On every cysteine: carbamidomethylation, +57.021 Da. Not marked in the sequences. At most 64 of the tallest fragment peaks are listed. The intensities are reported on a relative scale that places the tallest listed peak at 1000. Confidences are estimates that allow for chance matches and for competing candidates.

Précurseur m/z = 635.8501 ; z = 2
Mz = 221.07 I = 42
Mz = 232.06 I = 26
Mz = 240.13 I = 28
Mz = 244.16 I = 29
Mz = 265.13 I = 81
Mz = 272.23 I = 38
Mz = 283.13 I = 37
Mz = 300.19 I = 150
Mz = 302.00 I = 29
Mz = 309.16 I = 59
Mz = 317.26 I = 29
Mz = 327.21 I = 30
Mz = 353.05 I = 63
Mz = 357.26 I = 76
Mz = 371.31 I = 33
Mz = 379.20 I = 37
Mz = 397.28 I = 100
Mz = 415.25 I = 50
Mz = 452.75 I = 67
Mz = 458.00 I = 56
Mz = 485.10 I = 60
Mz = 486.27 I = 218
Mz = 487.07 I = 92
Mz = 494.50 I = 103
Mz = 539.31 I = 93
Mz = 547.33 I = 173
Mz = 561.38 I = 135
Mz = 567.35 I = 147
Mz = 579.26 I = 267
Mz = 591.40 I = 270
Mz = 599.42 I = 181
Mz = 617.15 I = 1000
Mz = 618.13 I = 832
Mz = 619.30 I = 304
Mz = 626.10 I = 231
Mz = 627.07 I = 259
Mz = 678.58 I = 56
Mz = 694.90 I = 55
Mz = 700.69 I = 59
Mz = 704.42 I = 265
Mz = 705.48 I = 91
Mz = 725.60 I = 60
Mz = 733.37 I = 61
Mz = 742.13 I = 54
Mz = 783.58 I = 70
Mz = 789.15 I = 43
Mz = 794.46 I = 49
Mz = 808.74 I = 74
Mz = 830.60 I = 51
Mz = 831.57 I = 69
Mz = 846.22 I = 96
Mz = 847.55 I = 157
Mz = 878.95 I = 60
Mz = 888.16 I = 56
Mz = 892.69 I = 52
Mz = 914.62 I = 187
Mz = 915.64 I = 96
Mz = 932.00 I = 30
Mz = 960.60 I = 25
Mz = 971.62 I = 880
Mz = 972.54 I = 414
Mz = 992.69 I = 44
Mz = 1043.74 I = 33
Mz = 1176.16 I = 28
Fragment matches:
y2 +GR 232.06
y3 +F 379.20
y6 +PLD 704.42
y8 +PL 914.62
y8 2+ 458.00
y9 +G 971.62
y9 2+ 486.27
y10 2+ +W 579.26
b2 +IW 300.19
b3 +G 357.26
b5 +PL 567.35
b8 +PLD 892.69
a2 272.23
prec-H2O 2+ 627.07
y6 isotope 705.48
y8 isotope 915.64
y9 isotope 972.54
Proposed sequence: IWGPLPLDFGR
Estimated confidence: secure
Formula: C62H91N15O14
Calculated monoisotopic mass: 1269.6870 Da
Share of listed intensity explained: 38%
Cleavages seen: 6 of 10
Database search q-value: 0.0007

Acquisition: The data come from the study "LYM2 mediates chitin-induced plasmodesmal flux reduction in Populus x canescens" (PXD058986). Biological source: Populus tremula x Populus alba. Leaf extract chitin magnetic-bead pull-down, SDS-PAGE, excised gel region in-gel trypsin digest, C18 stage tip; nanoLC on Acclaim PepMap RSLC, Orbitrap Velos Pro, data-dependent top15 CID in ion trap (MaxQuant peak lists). The sample: strain: INRA 717-1B4; material: leaf; extract: chitin bead affinity pull-down, SDS-PAGE gel slice in-gel tryptic digest. Digestion protease: trypsin. Run on LTQ Orbitrap Velos. Low-resolution MS/MS; allow 0.5 m/z on fragment masses.